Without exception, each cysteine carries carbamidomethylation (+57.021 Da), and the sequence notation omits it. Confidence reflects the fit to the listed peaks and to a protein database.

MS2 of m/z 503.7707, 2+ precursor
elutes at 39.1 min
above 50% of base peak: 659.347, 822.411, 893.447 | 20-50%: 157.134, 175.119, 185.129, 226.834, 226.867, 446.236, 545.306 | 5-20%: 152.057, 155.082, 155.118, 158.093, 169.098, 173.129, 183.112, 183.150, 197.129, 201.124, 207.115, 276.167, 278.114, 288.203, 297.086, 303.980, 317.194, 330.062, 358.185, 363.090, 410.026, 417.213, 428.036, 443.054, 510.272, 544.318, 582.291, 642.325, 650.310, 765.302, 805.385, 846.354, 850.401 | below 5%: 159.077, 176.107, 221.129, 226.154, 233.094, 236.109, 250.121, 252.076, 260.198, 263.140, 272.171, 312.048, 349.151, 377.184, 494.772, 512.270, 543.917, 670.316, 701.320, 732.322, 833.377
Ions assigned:
  157.13 a(2)
  158.09 y(1)-17
  175.12 y(1)
  185.13 b(2)
  250.12 internal YN-28
  278.11 internal YN
  317.19 y(3)
  349.15 internal AYN
  377.18 internal YNV
  446.24 y(4)
  545.31 y(5)
  642.33 y(6)-17
  659.35 y(6)
  805.39 y(7)-17
  822.41 y(7)
  893.45 y(8)
Top candidate: IAYNVEAAR
Confidence: near certain, 99%
Calculated mass: 1005.5243 Da; Share of listed intensity explained: 59%; Bonds covered: 7 of 8; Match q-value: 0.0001; From protein: DNA-directed RNA polymerase subunit alpha (rpoA, P0A7Z6); Precursor neutral mass: 1005.527 Da; Residues whose order the peaks leave open: none

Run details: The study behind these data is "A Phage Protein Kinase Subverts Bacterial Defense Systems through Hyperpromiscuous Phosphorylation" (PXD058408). Sample species: Escherichia coli. Digestion protease: trypsin. Peptide fragmentation: HCD.